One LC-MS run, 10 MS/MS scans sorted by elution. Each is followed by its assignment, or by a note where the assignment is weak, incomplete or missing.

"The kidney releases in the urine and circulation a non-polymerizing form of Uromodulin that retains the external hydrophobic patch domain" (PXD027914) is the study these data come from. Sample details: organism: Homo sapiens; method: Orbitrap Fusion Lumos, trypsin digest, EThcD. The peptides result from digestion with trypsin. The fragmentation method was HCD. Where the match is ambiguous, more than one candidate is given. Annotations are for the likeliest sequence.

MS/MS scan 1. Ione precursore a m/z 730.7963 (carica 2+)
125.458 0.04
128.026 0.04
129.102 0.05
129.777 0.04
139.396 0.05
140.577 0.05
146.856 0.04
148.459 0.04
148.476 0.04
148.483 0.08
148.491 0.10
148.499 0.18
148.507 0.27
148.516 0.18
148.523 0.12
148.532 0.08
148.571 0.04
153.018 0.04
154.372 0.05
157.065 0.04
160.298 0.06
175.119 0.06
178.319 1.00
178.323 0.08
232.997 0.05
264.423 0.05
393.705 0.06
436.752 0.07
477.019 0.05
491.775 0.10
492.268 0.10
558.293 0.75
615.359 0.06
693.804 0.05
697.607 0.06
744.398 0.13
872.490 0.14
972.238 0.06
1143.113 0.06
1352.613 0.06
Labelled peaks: nothing assigned
Peptide matches: no confident match

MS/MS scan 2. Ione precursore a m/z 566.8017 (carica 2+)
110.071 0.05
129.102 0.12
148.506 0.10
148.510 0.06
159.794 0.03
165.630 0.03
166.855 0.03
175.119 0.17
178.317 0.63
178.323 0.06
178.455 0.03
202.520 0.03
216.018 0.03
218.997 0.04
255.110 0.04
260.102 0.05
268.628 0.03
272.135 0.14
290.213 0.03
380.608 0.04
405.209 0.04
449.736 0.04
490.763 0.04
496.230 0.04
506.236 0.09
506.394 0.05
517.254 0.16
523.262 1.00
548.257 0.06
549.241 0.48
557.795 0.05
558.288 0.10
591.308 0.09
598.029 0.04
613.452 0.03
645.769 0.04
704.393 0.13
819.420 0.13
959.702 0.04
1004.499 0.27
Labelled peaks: y1 +R (175.119), y3 +TE (405.209), y5 +SV (591.308), y6 +L (704.393), y7 +D (819.420), y9 +GQ (1004.499), prec-H2O++ (557.795), prec-NH3++ (558.288)
Peptide matches:
1. KGQDLSVTER, probability 98%
Mods: none
Precursor error: +0.4 ppm
Bond coverage: 6 of 9
Order not fixed by the main ion series: G2-Q3, S6-V7, T8-E9

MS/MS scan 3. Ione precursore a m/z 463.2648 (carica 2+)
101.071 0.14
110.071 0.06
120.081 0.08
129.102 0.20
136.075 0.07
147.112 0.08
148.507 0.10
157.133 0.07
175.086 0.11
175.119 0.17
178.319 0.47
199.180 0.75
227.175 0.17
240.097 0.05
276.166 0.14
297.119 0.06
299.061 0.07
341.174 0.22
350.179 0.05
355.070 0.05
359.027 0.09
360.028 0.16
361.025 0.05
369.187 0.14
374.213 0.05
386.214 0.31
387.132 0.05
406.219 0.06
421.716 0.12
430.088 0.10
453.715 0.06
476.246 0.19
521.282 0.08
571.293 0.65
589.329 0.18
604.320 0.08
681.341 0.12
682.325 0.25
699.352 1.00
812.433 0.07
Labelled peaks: y1 +R (175.119), y3 +PN (386.214), y5 +GQ (571.293), y6 +Q (699.352), y6++ (350.179), y7 +I (812.433), b2 +LI (227.175), y3-NH3 (369.187), y6-NH3 (682.325), a2 (199.180), immonium Q (101.071)
Peptide matches:
1. LIQGQPNR, probability 85%
2. none of these, probability 15%
Mods: none
Precursor error: +1.0 ppm
Bond coverage: 5 of 7
Order not fixed by the main ion series: G4-Q5, P6-N7

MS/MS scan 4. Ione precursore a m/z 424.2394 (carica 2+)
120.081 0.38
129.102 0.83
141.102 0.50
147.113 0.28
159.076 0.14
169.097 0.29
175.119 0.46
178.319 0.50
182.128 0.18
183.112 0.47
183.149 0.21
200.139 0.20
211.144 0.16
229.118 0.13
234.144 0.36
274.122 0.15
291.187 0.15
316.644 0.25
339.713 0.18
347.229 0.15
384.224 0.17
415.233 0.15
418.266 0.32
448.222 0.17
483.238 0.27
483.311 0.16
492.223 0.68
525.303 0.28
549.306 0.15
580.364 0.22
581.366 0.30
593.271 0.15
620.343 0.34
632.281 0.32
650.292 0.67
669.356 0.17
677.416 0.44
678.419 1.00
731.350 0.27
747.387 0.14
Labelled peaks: y1 +K (147.113), y2 +S (234.144), y3 +L (347.229), y4 +A (418.266), y5 +M (549.306), y6 +A (620.343), y1-H2O (129.102), b5-H2O (483.238), a2 (200.139), prec-H2O++ (415.233)
Peptide matches:
1. QVAMALSK, probability 95%
Mods: none
Precursor error: +1.1 ppm
Bond coverage: 6 of 7
Order not fixed by the main ion series: Q1-V2
Another precursor seems to contribute: ADKPLVGTGMER/3 at m/z 425.22, with y1 (175.119), y4 (492.223), b5 (525.303), y5 (593.271), y6 (650.292)

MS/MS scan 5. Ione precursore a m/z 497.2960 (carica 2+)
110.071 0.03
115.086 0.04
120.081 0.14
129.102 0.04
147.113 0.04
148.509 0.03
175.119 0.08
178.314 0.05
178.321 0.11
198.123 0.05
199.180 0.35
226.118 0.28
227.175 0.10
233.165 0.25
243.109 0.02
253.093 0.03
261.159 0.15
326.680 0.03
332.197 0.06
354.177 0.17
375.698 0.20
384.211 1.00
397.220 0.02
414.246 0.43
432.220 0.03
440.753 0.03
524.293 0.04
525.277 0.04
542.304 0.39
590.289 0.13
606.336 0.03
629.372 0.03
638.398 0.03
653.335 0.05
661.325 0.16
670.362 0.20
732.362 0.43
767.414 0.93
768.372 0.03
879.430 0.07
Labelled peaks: y1 +R (175.119), y4 +PAA (414.246), y5 +Q (542.304), y6 +Q (670.362), y7 +P (767.414), y7++ (384.211), y8++ +L (440.753), b2 +LL (227.175), y4-NH3 (397.220), y5-NH3 (525.277), y6-NH3 (653.335), y7-NH3++ (375.698), a2 (199.180), PQ-CO internal (198.123), PQ internal (226.118), PQQ internal (354.177)
Peptide matches:
1. LLPQQPAAR, probability 99%
Mods: none
Precursor error: +0.7 ppm
Bond coverage: 6 of 8
Order not fixed by the main ion series: P6-A8

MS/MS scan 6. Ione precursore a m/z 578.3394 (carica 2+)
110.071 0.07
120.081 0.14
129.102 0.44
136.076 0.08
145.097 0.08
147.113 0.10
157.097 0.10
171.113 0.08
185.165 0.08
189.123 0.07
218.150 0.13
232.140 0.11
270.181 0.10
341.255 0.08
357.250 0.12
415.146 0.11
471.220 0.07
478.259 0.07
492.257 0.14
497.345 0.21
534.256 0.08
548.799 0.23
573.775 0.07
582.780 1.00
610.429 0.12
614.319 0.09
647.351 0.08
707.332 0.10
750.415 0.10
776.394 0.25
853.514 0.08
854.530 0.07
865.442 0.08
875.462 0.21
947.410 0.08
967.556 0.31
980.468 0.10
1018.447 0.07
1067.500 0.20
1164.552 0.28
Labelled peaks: y2 +LG (189.123), b3 +KVL (341.255), b5 +GV (497.345), b6 +I (610.429), b8 +QD (853.514), b9 +N (967.556), y2-H2O (171.113)
Peptide matches:
1. KVLGVIQDNLG, probability 90%
Mods: none
Precursor error: -1.4 ppm
Bond coverage: 5 of 10
Order not fixed by the main ion series: K1-L3, G4-V5, Q7-D8, L10-G11

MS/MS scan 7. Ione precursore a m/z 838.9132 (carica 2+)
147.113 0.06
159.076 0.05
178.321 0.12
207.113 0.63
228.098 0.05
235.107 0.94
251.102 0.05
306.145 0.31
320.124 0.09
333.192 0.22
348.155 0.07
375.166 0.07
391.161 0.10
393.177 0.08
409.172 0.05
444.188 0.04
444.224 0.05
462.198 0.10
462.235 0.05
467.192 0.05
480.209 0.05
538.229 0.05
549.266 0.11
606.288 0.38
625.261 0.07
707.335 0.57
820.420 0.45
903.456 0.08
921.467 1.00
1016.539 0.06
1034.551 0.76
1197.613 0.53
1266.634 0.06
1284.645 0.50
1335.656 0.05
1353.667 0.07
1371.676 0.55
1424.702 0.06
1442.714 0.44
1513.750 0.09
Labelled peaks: nothing assigned
Peptide matches: unidentified

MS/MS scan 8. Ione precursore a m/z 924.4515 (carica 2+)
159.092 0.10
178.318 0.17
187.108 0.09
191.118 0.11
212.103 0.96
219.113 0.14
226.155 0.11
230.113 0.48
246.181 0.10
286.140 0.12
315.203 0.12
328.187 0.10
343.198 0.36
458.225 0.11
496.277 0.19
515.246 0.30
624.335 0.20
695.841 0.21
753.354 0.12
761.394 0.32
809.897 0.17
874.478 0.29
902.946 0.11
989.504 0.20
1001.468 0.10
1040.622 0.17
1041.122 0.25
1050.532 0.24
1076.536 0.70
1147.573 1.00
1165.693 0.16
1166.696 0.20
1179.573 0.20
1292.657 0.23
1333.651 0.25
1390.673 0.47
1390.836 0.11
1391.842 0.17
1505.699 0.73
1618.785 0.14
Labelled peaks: nothing assigned
Peptide matches: no reliable match

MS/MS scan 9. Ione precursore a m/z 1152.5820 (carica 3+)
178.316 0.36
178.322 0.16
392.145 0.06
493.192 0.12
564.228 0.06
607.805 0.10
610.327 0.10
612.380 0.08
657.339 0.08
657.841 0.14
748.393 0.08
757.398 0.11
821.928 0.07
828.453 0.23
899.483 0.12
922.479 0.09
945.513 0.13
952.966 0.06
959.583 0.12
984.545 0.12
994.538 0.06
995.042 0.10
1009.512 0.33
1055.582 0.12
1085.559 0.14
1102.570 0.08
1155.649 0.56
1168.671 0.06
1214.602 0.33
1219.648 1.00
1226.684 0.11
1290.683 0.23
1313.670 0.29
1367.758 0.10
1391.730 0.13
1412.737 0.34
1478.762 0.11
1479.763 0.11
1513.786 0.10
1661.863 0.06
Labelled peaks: nothing assigned
Peptide matches: not identified

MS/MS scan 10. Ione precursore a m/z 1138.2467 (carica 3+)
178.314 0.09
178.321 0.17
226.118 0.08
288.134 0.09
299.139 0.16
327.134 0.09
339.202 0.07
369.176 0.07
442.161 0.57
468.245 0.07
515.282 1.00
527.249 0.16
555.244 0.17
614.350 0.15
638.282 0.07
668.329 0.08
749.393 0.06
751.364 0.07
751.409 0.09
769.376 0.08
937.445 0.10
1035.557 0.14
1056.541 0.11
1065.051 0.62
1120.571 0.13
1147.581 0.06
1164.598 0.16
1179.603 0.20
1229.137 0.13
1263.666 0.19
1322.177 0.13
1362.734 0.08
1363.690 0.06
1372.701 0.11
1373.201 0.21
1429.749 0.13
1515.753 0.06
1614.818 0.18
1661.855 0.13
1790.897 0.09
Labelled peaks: y5 (515.282), y6 +V (614.350), y7 +H (751.409), y10 +GNL (1035.557), y11 +E (1164.598), y12 +V (1263.666), y13 +V (1362.734), y16 +GNQ (1661.855), y17 +E (1790.897), y20++ +PQL (1065.051), y22++ +TQ (1179.603), y23++ +V (1229.137), y24++ +W (1322.177), y25++ +T (1372.701), b2 +YY (327.134), b3 +D (442.161), b4 +I (555.244), b5 +L (668.329), b6 +T (769.376), y11-NH3 (1147.581), y20-NH3++ (1056.541), y21-NH3++ (1120.571), y25-H2O++ (1363.690), b6-H2O (751.364), b7-H2O (937.445), a2 (299.139), a4 (527.249), QP internal (226.118), TW internal (288.134), PQL internal (339.202), PGVD internal (369.176), PQLE internal (468.245), y25++ M+1 (1373.201)
Peptide matches:
1. YYDILTWVTQPQLEGNQVVEGNLHVPGVDK as its M+1 isotope, probability 90%
Mods: none
Bond coverage: 17 of 29
Order not fixed by the main ion series: T9-Q10, P11-L13, G15-Q17, G21-L23, P26-K30